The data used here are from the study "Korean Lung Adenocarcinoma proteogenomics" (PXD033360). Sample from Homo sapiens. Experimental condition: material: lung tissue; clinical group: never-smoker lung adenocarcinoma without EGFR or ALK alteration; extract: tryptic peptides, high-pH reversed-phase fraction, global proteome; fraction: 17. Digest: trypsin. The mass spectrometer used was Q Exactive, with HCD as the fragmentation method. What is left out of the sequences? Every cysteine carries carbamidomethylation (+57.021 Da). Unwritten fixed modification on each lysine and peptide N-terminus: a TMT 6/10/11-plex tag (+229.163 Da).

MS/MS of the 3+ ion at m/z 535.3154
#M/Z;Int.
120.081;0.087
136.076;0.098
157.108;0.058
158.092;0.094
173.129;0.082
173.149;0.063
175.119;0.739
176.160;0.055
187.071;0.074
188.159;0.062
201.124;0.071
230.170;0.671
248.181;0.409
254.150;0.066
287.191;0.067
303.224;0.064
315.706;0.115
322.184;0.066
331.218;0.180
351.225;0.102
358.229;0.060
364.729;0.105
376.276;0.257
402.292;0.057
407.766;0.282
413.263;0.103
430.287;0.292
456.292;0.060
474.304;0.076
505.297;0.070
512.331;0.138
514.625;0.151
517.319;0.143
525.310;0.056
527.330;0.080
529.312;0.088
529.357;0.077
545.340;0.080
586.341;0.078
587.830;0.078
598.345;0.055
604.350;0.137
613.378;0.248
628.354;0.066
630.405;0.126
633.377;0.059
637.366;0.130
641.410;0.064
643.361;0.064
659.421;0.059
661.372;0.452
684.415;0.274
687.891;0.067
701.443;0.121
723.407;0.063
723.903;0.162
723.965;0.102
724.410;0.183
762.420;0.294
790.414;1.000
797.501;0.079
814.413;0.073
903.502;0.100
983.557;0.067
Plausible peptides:
- TVSSGELATVVRR (prob. 99%)
Modified residues: only the fixed ones; Calculated mass: 1602.9256 Da; Intensity explained: 71%; Backbone bonds with an ion: 10 of 12; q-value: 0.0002; From protein: Semaphorin-4C (SEMA4C, Q9C0C4); Neutral mass: 1602.924 Da; Residues whose order the peaks leave open: V10-R12
Fragment matches: 157.108 y1-H2O+, 158.092 y1-NH3+, 173.129 int(TV-CO), 175.119 y1+, 187.071 int(GE), 201.124 int(TV), 230.170 whole tag, 303.224 a1+, 315.706 y5++, 331.218 b1+, 351.225 y6++, 402.292 a2+, 407.766 y7++, 413.263 y3-NH3+, 430.287 b2+, 456.292 int(TVVR), 512.331 y4-NH3+, 517.319 b3+, 529.312 prec-H2O+++, 529.357 y4+, 586.341 b4-H2O+, 587.830 y11++, 604.350 b4+, 613.378 y5-NH3+, 628.354 y12-H2O++, 630.405 y5+, 633.377 a5+, 637.366 y12++, 643.361 b5-H2O+, 661.372 b5+, 684.415 y6-NH3+, 701.443 y6+, 762.420 a6+, 790.414 b6+, 797.501 y7-NH3+, 903.502 b7+, 983.557 y9-NH3+